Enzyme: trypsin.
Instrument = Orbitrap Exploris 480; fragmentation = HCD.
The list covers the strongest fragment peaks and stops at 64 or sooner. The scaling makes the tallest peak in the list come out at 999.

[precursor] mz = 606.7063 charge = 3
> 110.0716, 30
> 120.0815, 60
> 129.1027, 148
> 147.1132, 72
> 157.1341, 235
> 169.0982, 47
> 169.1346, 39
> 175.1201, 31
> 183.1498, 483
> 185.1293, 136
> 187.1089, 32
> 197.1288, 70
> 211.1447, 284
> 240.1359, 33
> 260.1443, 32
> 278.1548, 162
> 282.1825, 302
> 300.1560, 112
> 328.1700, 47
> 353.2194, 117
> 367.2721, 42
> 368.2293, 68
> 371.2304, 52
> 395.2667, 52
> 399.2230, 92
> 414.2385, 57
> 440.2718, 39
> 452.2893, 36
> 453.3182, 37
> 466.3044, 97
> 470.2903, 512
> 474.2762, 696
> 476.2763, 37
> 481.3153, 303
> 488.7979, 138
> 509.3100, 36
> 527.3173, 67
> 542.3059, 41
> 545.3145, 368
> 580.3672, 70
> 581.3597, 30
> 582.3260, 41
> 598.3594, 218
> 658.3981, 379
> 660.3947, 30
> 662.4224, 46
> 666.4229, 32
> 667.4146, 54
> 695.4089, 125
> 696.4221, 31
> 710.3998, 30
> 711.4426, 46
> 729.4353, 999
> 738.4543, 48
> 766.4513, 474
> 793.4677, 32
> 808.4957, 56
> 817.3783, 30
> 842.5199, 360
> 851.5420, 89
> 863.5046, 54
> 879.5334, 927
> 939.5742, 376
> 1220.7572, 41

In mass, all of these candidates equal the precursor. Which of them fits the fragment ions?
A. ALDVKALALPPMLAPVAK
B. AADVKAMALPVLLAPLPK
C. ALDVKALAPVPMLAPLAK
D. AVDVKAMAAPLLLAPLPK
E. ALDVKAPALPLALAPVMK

E

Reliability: firm
Peak assignments: y1-H2O = 129.1027, y1 = 147.1132, a2 = 157.1341, internal AP = 169.0982, internal PV-CO = 169.1346, internal LP-CO = 183.1498, b2 = 185.1293, internal PV = 197.1288, internal LP = 211.1447, internal APA = 240.1359, y2-H2O = 260.1443, y2 = 278.1548, internal PAL = 282.1825, b3 = 300.1560, internal PVM = 328.1700, internal APAL = 353.2194, internal KAPA = 368.2293, a4 = 371.2304, internal ALPL = 395.2667, b4 = 399.2230, internal DVKA = 414.2385, b9 2+ = 440.2718, internal PLALA = 466.3044, y9 2+ = 470.2903, y4 = 474.2762, b10 2+ = 488.7979, b5-H2O = 509.3100, b5 = 527.3173, y5 = 545.3145, b6 = 598.3594, y6 = 658.3981, a7 = 667.4146, b7 = 695.4089, y7 = 729.4353, a8 = 738.4543, b8 = 766.4513, y8 = 842.5199, a9 = 851.5420, b9 = 879.5334, y9 = 939.5742, y12 = 1220.7572